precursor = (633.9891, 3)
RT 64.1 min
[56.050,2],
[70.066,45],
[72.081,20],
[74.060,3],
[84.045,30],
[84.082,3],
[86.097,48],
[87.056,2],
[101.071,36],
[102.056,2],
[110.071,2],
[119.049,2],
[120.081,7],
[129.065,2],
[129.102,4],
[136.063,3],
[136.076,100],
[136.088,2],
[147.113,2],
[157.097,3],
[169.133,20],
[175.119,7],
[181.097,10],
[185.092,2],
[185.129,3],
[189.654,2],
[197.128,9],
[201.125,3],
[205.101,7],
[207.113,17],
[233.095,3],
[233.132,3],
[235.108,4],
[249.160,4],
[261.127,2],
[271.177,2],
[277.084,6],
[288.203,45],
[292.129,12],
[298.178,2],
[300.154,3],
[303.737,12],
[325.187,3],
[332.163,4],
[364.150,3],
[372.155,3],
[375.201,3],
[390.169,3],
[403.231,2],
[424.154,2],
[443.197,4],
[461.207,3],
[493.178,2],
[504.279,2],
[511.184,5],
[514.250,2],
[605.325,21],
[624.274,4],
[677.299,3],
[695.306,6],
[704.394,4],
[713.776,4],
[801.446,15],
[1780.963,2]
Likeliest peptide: SFEM[Oxidation]IALYQPVTTDLR (almost certain)
Modified residues: oxidation on M4
Monoisotopic mass: 1898.9448 Da
Error: +0.4 ppm
Intensity explained: 86%
Cleavages seen: 12 of 15
Protein match: Phosphate-specific transport system accessory protein PhoU (FTRO_0013590, A0A3F3H1B1)
Species: Fructobacillus tropaeoli
Neutral mass: 1898.945 Da
Fragment annotation:
* 136.076 = Imm-Y
* 86.097 = Imm-L/I
* 70.066 = Imm-P
* 288.203 = y2
* 101.071 = Imm-Q
* 84.045 = Imm-E-H2O
* 605.325 = y5
* 169.133 = internal PV-CO
* 72.081 = Imm-V
* 207.113 = a2
* 801.446 = y7
* 292.129 = internal YQ
* 197.128 = internal PV
* 175.119 = y1
* 120.081 = Imm-F
* 277.084 = internal EM[Oxidation]
* 695.306 = b6
* 511.184 = b4
* 704.394 = y6
* 332.163 = internal M[Oxidation]IA
* 624.274 = b5
* 235.108 = b2
* 201.125 = internal VT
* 677.299 = b6-H2O
* 74.060 = Imm-T
* 364.150 = b3
* 233.132 = internal M[Oxidation]I-CO
* 390.169 = internal EM[Oxidation]I
* 185.129 = internal IA
* 325.187 = internal QPV
* 461.207 = internal EM[Oxidation]IA
* 514.250 = internal PVTTD
* 424.154 = internal FEM[Oxidation]
* 504.279 = y4
* 102.056 = Imm-E
* 271.177 = y2-NH3
* 261.127 = internal M[Oxidation]I
* 493.178 = b4-H2O
* 403.231 = y3
* 298.178 = internal PVT

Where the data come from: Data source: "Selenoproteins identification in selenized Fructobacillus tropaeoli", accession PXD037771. Sample: Fructobacillus tropaeoli. Sample details: strain: CRL 2034; material: cell-free extract; medium: MRSf; time: 24 h growth; extract: size-exclusion chromatography selenium peak fraction, trypsin digest. Proteins were cut into peptides with trypsin. Note that the data were acquired on Q Exactive HF with HCD fragmentation.